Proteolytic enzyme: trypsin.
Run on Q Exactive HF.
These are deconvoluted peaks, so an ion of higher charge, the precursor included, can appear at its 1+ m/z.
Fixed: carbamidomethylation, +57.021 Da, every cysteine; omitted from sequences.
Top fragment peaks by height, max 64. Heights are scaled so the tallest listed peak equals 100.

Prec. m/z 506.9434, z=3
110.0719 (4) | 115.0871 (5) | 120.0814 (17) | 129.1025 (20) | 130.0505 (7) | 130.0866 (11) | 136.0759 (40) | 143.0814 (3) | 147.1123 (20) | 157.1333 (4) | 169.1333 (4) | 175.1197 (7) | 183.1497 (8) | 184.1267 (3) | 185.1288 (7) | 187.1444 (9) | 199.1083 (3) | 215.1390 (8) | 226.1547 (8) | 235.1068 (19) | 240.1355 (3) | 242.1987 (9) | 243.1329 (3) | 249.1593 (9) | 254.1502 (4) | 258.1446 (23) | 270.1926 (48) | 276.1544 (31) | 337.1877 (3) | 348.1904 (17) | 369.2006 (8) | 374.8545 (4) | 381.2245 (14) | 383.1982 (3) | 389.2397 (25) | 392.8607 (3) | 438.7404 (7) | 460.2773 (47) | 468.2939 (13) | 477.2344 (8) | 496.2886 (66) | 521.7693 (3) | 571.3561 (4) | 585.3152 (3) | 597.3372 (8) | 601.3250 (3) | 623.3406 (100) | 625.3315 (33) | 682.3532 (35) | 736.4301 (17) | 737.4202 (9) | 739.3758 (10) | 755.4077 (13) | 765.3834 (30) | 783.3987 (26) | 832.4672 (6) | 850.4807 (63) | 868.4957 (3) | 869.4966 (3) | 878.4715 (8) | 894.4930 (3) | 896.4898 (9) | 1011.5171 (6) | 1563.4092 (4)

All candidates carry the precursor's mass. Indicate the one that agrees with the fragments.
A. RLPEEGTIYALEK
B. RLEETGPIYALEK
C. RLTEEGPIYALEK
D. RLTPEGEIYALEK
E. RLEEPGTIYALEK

The peptide is RLPEEGTIYALEK (A). Counting the matched b and y ions gives 14 for A, 10 for B, 10 for C, 12 for D and 12 for E.

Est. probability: 99%
Fragment assignments: y1-H2O (129.1025), y1-NH3 (130.0866), imm. Y (136.0759), y1 (147.1123), int(AL-CO) (157.1333), b3-H2O 2+ (175.1197), b3 2+ (184.1267), int(AL) (185.1288), int(TI-CO) (187.1444), int(TI) (215.1390), int(YA) (235.1068), b4-NH3 2+ (240.1355), a2 (242.1987), int(LE) (243.1329), y2-H2O (258.1446), b2 (270.1926), y2 (276.1544), int(IYA) (348.1904), b7-H2O 2+ (383.1982), y3 (389.2397), y4 (460.2773), a4 (468.2939), int(YALE) (477.2344), b4 (496.2886), b9-NH3 2+ (521.7693), a5 (597.3372), y5 (623.3406), b5 (625.3315), b6 (682.3532), y6 (736.4301), a7 (755.4077), b7-H2O (765.3834), b7 (783.3987), a8 (868.4957), a8 isotope (869.4966), b8-H2O (878.4715), y8 (894.4930), b8 (896.4898)